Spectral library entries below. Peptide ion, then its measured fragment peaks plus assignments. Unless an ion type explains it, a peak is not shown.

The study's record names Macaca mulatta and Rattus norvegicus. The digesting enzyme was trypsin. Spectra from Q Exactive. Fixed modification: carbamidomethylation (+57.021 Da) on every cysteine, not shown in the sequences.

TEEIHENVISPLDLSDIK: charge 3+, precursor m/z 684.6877
mz=147.1124 int=40 <y1>
mz=157.0966 int=7 <internal SP-28>
mz=173.1282 int=26 <internal IS-28>
mz=183.1487 int=25 <internal PL-28>
mz=185.0911 int=13 <internal SP>
mz=201.1231 int=9 <internal IS>
mz=203.1018 int=23 <a2>
mz=211.1439 int=8 <internal PL>
mz=229.1175 int=9 <internal LD>
mz=231.0966 int=14 <b2>
mz=260.1961 int=41 <y2>
mz=326.1700 int=12 <internal PLD>
mz=413.1992 int=11 <internal SPLD>
mz=427.1837 int=8 <b7^2+>
mz=450.7576 int=8 <y8^2+>
mz=462.2564 int=10 <y4>
mz=480.2210 int=8 <internal HENV>
mz=575.3407 int=15 <y5>
mz=641.3121 int=10 <internal PLDLSD>
mz=690.3619 int=36 <y6>
mz=803.4493 int=11 <y7>
mz=853.3607 int=46 <b7>
mz=900.5001 int=63 <y8>
mz=952.4309 int=100 <b8>
mz=987.5289 int=52 <y9>
Estimated confidence: very strong

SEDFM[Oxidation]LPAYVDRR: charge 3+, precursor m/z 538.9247
mz=120.0805 int=50 <imm. F>
mz=136.0753 int=11 <imm. Y>
mz=166.1131 int=9 <y2^2+>
mz=175.1186 int=31 <y1>
mz=189.0860 int=100 <a2>
mz=217.0809 int=55 <b2>
mz=235.1063 int=14 <internal AY>
mz=245.0762 int=8 <internal ED>
mz=263.1016 int=10 <internal DF>
mz=295.1095 int=5 <internal FM[Oxidation]>
mz=313.2079 int=9 <y2-18>
mz=331.2185 int=54 <y2>
mz=332.1082 int=26 <b3>
mz=408.1950 int=8 <internal FM[Oxidation]L>
mz=410.1353 int=18 <internal DFM[Oxidation]>
mz=430.2201 int=4 <y7-17^2+>
mz=438.7360 int=56 <y7^2+>
mz=495.2783 int=25 <y8^2+>
mz=536.7945 int=21 <y9-64^2+>
mz=546.2515 int=24 <internal PAYVD>
mz=568.7961 int=22 <y9^2+>
mz=610.3282 int=45 <y10-64^2+>
mz=642.3287 int=19 <y10^2+>
mz=667.8428 int=57 <y11-64^2+>
mz=699.8431 int=39 <y11^2+>
mz=762.3881 int=4 <y6-17>
mz=858.4557 int=17 <y7-18>
mz=859.4408 int=31 <y7-17>
mz=876.4641 int=17 <y7>
Estimated confidence: very strong